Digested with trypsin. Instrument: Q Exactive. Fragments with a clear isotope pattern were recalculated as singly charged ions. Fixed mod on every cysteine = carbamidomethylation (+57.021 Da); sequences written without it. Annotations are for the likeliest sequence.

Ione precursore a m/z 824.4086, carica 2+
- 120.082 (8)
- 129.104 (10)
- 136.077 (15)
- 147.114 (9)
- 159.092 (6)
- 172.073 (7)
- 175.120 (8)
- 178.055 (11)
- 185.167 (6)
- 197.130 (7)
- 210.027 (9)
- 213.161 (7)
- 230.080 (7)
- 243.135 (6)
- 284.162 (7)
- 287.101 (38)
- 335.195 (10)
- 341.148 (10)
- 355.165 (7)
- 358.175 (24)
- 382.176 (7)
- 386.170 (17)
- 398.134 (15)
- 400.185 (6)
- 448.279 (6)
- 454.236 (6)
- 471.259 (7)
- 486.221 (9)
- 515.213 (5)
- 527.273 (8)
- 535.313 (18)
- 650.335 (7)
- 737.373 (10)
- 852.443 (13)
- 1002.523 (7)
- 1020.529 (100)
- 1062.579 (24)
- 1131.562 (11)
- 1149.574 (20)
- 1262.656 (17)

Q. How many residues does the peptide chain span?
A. 17 residues long.

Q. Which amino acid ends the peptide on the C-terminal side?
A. The residue is lysine (K).

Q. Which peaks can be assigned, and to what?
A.
y(1) +K 147.114
y(3) +ST 335.195
y(4) +L 448.279
y(5) +S 535.313
y(6) +D 650.335
y(7) +S 737.373
y(10) +PVS 1020.529
y(11) +E 1149.574
y(12) +L 1262.656
b(3) +GGG 172.073
b(4) +D 287.101
b(5) +V 386.170
y(1)-18 129.104
y(10)-18 1002.523
y(11)-18 1131.562
a(5) 358.175
int VL-28 185.167
int PV 197.130
int VL 213.161
int GGD 230.080
int LE 243.135
int PVS 284.162
int PVSSD 486.221

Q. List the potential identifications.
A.
1. GGGDVLEPVSSDSLSTK: firm